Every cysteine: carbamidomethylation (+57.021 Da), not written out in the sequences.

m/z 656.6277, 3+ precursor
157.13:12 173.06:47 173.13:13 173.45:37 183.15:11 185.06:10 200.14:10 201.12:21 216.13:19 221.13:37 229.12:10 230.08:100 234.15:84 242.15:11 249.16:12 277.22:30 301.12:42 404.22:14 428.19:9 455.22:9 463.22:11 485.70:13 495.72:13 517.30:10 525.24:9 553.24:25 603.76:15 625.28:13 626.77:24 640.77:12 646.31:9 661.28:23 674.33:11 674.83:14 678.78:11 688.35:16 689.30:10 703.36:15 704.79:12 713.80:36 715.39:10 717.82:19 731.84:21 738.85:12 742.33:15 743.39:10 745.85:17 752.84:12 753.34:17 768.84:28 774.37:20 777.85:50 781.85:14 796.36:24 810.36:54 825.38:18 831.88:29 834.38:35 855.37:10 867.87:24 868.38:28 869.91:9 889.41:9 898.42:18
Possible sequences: unassigned

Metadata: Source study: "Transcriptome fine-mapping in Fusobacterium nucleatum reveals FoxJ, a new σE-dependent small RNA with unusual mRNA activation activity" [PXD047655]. The sample comes from Fusobacterium nucleatum subsp. nucleatum ATCC 23726. Sample conditions: strain: ATCC 23726; material: cells; genome: NZ_CP028109.1. The sample was digested using trypsin. Mass spectrometer Orbitrap Fusion, fragmentation HCD.